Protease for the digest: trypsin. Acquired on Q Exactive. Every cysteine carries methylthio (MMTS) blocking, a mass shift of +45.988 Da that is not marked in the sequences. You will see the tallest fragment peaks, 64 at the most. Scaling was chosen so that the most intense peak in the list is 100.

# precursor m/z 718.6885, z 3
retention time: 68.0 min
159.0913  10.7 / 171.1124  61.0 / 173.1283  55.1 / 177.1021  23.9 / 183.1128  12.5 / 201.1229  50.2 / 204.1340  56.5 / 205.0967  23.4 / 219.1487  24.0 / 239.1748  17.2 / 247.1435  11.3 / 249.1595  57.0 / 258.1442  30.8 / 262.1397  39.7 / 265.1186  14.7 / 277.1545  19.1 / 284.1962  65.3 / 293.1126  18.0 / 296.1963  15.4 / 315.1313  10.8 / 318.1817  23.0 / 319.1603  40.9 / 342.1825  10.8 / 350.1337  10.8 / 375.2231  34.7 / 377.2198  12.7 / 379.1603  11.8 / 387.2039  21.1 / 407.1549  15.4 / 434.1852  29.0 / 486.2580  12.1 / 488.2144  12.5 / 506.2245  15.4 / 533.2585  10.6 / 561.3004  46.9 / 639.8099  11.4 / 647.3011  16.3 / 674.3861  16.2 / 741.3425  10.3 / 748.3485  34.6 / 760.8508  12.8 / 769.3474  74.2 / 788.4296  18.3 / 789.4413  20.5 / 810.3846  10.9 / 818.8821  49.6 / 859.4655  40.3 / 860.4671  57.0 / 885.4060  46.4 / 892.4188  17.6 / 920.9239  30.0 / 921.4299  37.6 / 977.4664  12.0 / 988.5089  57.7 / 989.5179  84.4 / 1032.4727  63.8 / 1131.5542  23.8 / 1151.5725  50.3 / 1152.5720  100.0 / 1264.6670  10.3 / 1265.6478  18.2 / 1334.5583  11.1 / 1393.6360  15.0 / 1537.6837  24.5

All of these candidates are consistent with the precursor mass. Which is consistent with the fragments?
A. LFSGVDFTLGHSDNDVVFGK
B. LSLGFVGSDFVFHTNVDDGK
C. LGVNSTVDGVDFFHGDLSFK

The answer is B. How many b and y ions does each candidate match? 1 for A, 19 for B and 1 for C.

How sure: 0.99
Peak labels:
769.35  y14++
1032.47  y9
204.13  y2
173.13  a2
201.12  b2
818.88  y15++
885.41  y8
319.16  y3
921.43  y17++ M+1
748.35  y7
258.14  internal-SLG
920.92  y17++
434.19  y4
1537.68  y14
1131.55  y10
318.18  internal-LGF
892.42  y16++
647.30  y6
674.39  b7
407.15  internal-GSDF
296.20  b3-H2O
1393.64  y12
183.11  b2-H2O
977.47  y18++
639.81  y11++
350.13  internal-SDF
533.26  y5
Probable co-eluting peptide: GLLYEANLWLDK (2+), giving b2 171.11, y2 262.14, b3 284.20, y3 375.22, y4 561.30, y6 788.43, y7 859.47, y8 988.51, y9 1151.57